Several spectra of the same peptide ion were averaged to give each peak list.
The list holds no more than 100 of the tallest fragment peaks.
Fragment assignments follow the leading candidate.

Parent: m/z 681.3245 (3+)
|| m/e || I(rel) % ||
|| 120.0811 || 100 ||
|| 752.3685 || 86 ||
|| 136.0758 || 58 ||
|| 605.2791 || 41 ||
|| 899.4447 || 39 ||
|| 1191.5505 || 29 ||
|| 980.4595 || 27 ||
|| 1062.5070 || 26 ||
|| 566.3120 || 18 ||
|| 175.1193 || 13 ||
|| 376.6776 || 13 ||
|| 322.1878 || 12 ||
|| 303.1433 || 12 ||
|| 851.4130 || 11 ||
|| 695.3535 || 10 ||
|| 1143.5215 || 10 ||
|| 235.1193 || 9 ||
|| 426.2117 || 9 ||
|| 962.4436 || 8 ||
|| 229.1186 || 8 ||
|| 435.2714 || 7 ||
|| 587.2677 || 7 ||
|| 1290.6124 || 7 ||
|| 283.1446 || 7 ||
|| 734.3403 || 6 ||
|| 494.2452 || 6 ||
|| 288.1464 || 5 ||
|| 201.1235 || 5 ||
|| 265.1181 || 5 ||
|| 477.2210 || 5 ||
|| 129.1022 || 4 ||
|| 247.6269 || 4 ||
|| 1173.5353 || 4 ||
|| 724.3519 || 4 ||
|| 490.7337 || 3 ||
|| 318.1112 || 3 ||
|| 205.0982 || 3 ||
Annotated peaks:
175.1193  y1 +R
322.1878  y2 +F
435.2714  y3 +L
566.3120  y4 +M
695.3535  y5 +E
899.4447  y7 +FG
1062.5070  y8 +Y
1191.5505  y9 +E
235.1193  b2 +HP
477.2210  b5 +AGN
605.2791  b6 +Q
303.1433  b6²⁺
376.6776  b7²⁺ +F
851.4130  b8 +V
426.2117  b8²⁺
980.4595  b9 +E
490.7337  b9²⁺
1143.5215  b10 +Y
1173.5353  y9-H2O
288.1464  b3-H2O
587.2677  b6-H2O
734.3403  b7-H2O
962.4436  b9-H2O
201.1235  internal-VE-CO
205.0982  internal-FG
229.1186  internal-VE
318.1112  internal-GEM
120.0811  immonium F
136.0758  immonium Y
Putative IDs:
1. HPAGNQFVEYFGEMLFR, 0.99
Calculated mass: 2040.9516 Da

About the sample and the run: Sampled organism(s): Escherichia coli. Peptides were fragmented with HCD.